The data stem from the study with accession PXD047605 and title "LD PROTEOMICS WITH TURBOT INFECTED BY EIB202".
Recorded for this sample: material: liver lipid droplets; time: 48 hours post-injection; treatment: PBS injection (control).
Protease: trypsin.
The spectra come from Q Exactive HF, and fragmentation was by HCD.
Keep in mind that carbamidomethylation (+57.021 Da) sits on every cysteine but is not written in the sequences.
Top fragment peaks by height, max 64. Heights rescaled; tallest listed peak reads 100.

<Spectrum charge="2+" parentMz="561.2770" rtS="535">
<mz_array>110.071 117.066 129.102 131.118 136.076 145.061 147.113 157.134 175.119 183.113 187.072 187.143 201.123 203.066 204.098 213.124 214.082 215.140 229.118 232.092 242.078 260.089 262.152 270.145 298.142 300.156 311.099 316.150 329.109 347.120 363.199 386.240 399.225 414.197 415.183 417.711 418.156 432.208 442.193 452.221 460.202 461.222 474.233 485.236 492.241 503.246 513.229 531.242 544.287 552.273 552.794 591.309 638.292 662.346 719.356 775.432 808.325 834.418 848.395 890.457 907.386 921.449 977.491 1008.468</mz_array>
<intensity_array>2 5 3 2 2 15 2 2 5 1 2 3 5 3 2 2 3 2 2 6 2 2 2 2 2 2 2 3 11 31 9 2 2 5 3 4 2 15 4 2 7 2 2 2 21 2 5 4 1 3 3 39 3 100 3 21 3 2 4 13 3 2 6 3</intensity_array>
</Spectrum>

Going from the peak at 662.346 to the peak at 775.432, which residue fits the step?
gap=113.086; residue=leucine or isoleucine (L/I); residue mass=113.084

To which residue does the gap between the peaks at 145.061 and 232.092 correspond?
The residue matching the gap of 87.031 is serine (S), residue mass 87.032.

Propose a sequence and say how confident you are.
SGSDIAVETSR - confident

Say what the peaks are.
662.346 (y6) | 591.309 (y5) | 347.120 (b4) | 492.241 (y4) | 775.432 (y7) | 145.061 (b2) | 432.208 (a5) | 890.457 (y8) | 329.109 (b4-H2O) | 363.199 (y3) | 460.202 (b5) | 232.092 (b3) | 977.491 (y9) | 201.123 (int. DI-CO) | 175.119 (y1) | 513.229 (b6-H2O) | 117.066 (a2) | 531.242 (b6) | 442.193 (b5-H2O) | 552.273 (prec-H2O^2+) | 203.066 (int. SD) | 316.150 (int. SDI) | 214.082 (b3-H2O) | 300.156 (int. DIA) | 503.246 (a6) | 260.089 (int. GSD) | 229.118 (int. DI) | 399.225 (int. DIAV) | 262.152 (y2) | 242.078 (int. GSD-H2O) | 474.233 (y4-H2O) | 204.098 (a3) | 298.142 (int. SDI-H2O)

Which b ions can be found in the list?
b2, b3, b4, b5 and b6.